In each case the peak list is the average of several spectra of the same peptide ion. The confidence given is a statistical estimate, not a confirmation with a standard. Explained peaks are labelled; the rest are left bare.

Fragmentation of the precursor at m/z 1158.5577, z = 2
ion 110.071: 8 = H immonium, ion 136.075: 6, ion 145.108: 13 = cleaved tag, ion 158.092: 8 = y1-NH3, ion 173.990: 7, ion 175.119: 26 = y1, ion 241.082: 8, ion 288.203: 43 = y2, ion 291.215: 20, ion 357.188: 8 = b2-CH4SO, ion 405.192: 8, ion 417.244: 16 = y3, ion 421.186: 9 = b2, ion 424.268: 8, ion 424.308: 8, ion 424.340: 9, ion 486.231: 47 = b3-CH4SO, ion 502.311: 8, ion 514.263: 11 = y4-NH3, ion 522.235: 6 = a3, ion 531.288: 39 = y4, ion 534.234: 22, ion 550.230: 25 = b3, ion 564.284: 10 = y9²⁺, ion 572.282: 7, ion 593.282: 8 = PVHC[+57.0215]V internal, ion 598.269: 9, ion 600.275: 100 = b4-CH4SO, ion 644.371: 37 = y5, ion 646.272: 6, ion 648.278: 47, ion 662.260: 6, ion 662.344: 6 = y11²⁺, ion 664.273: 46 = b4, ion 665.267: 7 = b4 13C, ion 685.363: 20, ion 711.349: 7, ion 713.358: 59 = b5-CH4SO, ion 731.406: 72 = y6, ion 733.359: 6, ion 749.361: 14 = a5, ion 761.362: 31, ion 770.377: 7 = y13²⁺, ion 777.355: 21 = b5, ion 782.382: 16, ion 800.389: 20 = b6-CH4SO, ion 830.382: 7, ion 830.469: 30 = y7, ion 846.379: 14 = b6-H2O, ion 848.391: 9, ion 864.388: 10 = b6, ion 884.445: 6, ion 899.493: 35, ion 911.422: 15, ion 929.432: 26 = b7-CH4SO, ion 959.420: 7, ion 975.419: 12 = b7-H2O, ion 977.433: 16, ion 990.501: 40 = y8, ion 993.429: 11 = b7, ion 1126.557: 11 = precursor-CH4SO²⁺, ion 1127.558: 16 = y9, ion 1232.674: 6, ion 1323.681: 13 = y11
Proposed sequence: [+144.1021]-M[+15.9949]EENLSEPVHC[+57.0215]VSLNEIR, probability 0.99
Order not shown by the fragments: M1-E2, P8-V9

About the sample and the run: The origin of the sample is Plasmodium falciparum. Fragmentation used: HCD.